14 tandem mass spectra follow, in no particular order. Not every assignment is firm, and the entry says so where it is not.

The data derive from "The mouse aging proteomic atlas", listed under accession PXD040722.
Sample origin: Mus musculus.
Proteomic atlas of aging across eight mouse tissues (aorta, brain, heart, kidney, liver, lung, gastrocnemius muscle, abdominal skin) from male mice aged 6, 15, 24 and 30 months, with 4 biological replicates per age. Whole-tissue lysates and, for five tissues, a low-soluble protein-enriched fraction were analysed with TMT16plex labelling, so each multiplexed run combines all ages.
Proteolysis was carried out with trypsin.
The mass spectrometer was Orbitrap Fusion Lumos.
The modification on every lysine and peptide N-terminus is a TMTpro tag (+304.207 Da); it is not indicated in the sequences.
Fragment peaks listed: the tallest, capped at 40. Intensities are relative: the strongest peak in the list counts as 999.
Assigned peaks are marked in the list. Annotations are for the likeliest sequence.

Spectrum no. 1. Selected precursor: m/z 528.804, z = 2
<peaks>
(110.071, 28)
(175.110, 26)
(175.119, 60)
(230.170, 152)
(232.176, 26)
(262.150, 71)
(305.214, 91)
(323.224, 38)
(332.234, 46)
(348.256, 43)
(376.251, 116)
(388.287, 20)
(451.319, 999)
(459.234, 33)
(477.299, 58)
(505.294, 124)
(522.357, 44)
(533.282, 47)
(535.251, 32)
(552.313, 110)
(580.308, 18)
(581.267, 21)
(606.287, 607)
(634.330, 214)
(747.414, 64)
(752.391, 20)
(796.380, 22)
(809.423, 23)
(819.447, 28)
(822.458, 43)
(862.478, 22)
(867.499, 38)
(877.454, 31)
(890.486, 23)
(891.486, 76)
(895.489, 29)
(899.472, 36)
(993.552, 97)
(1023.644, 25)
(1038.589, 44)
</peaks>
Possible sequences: no reliable match

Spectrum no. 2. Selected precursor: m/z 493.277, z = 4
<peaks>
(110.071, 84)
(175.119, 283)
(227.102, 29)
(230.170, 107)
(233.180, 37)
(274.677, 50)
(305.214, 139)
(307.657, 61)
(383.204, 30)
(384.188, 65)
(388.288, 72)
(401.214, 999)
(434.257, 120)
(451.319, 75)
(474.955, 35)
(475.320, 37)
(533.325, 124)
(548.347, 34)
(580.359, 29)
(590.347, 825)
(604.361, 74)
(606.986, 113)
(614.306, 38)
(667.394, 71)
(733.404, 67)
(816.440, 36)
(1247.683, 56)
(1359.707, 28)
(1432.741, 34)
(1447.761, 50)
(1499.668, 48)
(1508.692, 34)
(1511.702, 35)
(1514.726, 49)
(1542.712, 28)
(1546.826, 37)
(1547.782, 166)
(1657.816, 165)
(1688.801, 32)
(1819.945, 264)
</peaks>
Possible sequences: unassigned

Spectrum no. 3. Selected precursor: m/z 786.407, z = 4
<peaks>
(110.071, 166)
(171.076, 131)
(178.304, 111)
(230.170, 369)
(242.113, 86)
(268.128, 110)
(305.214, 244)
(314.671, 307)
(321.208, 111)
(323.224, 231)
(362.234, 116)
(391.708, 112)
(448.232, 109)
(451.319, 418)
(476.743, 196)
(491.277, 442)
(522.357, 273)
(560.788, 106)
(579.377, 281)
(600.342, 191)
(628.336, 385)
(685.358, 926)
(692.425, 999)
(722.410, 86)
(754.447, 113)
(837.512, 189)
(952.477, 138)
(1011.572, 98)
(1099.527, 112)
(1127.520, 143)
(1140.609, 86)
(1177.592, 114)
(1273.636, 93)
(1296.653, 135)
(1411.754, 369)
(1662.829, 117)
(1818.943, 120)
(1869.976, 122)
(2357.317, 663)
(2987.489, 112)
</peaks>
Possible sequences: unassigned

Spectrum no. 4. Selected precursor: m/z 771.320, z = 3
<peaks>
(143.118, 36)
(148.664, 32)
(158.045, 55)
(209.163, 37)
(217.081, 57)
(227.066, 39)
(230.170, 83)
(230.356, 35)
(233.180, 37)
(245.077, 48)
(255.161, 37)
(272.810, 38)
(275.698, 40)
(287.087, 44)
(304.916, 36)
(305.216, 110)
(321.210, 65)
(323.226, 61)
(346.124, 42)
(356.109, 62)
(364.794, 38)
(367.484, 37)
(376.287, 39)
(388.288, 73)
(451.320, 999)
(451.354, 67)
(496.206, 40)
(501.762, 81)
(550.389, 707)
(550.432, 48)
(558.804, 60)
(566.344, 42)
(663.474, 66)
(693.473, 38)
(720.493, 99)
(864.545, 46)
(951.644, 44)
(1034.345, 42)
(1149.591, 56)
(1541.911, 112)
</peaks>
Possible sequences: none found

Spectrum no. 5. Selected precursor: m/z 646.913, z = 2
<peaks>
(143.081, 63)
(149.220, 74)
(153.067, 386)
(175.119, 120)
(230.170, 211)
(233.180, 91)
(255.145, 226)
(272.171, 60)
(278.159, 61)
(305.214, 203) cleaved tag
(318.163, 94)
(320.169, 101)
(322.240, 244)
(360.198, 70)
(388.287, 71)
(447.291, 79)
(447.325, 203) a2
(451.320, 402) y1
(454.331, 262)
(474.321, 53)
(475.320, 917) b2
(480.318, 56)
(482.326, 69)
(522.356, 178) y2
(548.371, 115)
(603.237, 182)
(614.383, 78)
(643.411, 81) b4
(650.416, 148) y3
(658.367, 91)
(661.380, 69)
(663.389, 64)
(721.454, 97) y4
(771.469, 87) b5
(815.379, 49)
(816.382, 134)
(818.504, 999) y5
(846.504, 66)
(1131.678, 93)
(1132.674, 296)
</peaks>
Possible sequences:
1) GLPAQAK (probable, 85%)
Calculated mass: 1291.8109 Da
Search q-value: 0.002
Protein's organism: Mus musculus

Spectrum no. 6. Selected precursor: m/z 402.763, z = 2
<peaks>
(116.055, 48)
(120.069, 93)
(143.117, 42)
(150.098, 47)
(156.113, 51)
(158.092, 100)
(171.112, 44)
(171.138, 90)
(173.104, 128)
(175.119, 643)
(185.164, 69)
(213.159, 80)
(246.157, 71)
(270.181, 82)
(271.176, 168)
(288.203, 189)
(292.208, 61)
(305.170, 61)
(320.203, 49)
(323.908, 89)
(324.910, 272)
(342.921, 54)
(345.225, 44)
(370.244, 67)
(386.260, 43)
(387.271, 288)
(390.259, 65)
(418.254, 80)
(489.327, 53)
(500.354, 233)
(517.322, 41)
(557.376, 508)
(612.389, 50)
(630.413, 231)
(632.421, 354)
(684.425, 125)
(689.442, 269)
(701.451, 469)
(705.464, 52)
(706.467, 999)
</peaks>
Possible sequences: unassigned

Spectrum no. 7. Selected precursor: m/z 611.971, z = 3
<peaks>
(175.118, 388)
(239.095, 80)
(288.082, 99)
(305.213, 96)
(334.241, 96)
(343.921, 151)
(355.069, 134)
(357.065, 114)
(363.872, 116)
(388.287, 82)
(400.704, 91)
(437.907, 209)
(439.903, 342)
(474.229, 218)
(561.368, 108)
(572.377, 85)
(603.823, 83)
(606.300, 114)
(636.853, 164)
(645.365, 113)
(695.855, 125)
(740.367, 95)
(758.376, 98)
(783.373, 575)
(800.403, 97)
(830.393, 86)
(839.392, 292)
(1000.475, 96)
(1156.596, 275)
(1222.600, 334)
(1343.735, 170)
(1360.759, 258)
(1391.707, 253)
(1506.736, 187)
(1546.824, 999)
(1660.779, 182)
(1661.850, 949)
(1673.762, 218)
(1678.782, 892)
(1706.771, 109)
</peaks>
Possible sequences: no confident match

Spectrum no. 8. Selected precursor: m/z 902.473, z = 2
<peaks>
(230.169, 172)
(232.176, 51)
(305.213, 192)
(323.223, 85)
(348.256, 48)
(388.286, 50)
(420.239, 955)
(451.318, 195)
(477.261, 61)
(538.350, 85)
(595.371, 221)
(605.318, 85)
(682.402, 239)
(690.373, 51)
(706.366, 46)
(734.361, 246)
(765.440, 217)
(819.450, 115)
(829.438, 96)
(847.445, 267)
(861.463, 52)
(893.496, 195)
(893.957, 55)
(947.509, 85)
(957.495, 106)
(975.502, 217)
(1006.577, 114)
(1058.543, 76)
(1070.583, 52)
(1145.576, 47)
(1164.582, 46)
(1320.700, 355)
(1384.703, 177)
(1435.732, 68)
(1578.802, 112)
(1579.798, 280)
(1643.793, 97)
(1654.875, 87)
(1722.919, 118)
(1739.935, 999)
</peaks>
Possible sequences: no peptide assigned

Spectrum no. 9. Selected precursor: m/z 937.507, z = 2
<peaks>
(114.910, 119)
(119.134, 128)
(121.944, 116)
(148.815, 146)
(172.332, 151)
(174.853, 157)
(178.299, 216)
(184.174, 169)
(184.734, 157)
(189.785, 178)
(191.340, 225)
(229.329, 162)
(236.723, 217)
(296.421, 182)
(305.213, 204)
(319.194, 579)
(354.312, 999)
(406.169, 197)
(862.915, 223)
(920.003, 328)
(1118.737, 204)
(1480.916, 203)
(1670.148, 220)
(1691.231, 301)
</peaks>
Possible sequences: no peptide assigned

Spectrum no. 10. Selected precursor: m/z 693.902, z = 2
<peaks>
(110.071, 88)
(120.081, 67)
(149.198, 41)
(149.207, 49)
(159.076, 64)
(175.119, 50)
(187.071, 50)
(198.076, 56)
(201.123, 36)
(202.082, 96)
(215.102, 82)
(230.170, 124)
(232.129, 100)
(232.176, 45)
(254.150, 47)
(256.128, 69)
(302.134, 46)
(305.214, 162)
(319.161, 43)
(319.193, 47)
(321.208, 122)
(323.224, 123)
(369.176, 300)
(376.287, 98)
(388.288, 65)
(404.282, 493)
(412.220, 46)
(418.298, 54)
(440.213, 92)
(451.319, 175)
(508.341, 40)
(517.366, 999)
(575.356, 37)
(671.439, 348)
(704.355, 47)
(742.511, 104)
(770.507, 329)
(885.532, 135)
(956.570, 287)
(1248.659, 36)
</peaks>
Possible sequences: none found

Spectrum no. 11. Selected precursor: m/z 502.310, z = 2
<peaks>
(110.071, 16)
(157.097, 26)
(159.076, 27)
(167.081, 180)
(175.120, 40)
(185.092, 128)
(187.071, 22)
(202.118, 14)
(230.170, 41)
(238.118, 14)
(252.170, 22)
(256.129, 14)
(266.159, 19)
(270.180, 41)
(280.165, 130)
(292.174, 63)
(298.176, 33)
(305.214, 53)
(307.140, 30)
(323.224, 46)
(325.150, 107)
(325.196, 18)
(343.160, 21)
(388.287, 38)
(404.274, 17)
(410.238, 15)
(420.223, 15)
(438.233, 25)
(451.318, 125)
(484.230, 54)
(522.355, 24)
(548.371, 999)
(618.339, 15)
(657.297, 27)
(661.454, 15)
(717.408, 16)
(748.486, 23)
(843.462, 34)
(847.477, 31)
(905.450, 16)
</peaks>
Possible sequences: none found

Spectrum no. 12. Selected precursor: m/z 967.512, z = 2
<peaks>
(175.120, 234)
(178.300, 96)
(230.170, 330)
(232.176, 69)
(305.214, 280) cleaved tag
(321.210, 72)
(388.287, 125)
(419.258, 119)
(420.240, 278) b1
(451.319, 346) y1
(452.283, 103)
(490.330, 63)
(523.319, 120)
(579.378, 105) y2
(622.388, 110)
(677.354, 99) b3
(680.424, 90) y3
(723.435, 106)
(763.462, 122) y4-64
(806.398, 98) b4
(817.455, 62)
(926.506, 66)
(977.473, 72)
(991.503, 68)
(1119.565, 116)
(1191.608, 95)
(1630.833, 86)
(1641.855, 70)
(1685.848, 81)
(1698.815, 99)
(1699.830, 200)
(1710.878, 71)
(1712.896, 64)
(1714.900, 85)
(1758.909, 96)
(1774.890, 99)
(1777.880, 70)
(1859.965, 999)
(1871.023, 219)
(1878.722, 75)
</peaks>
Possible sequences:
1) DWAESTLM[Oxidation]TQK (probable, 85%)
Calculated mass: 1933.0112 Da
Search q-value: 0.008
Protein's organism: Mus musculus

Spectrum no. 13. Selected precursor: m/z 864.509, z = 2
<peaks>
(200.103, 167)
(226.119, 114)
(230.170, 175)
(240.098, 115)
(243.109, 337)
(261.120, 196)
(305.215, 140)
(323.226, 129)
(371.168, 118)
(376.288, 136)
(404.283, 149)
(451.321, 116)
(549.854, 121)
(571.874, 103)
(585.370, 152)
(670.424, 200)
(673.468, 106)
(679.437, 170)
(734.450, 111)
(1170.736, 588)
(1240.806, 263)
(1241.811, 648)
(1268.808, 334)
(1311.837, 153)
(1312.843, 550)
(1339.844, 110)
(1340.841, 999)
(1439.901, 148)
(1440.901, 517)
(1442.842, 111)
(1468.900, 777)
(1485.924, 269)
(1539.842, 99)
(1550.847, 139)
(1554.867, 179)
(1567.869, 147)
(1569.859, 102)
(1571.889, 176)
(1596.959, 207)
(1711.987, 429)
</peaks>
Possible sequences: no peptide assigned

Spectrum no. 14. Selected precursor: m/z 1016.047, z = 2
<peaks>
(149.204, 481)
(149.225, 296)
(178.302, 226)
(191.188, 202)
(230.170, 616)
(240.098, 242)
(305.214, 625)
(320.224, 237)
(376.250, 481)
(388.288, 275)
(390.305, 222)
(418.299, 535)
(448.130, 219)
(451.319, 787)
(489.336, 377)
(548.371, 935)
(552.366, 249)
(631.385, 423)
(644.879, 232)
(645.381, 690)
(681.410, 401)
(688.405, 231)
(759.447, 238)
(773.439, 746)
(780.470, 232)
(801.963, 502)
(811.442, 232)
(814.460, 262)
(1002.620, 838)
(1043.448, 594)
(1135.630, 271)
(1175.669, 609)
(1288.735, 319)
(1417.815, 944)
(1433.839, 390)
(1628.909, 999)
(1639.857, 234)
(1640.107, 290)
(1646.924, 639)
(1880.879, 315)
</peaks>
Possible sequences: not identified